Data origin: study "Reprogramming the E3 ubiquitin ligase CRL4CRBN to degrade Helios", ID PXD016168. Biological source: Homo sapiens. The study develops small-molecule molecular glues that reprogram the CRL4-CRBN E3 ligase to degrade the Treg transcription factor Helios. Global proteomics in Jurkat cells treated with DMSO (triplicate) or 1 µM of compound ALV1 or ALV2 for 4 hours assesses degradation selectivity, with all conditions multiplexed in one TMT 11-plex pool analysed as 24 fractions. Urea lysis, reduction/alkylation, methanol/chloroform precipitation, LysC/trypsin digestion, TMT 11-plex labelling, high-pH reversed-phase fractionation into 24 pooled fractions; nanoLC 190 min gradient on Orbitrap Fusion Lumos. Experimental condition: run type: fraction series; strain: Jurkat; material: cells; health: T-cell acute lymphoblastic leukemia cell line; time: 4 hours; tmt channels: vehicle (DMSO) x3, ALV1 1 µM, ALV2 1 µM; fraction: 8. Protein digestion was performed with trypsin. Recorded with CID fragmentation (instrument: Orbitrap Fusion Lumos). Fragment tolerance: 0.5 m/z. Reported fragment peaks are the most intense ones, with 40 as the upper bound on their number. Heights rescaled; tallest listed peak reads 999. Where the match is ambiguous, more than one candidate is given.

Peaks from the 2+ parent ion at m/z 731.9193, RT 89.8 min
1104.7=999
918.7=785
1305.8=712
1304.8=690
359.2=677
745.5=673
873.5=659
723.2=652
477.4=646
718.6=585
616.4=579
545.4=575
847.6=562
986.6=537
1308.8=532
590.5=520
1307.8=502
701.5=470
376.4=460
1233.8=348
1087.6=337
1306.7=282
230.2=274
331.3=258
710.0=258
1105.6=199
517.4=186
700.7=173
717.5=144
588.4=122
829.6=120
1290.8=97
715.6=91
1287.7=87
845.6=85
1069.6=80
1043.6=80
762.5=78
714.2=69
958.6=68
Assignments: 376.4 y1 +K(+229.16), 477.4 y2 +T, 590.5 y3 +L, 718.6 y4 +Q, 847.6 y5 +E, 918.7 y6 +A, 1104.7 y7 +W, 359.2 b1 +(+229.16)-E, 545.4 b2 +W, 616.4 b3 +A, 745.5 b4 +E, 873.5 b5 +Q, 986.6 b6 +L, 1087.6 b7 +T, 829.6 y5-H2O, 1069.6 b7-H2O, 331.3 a1, 517.4 a2, 588.4 a3, 717.5 a4, 845.6 a5, 958.6 a6, 723.2 p-H2O 2+, 1105.6 y7 isotope
Plausible peptides: {"(+229.16)-EWAEQLTK(+229.16)": "99%"}
Theoretical neutral mass: 1461.8233 Da | Precursor error: +0.5 ppm | Explained intensity: 69% | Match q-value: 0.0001 | Measured neutral mass: 1461.824 Da | Order not fixed by the main ion series: none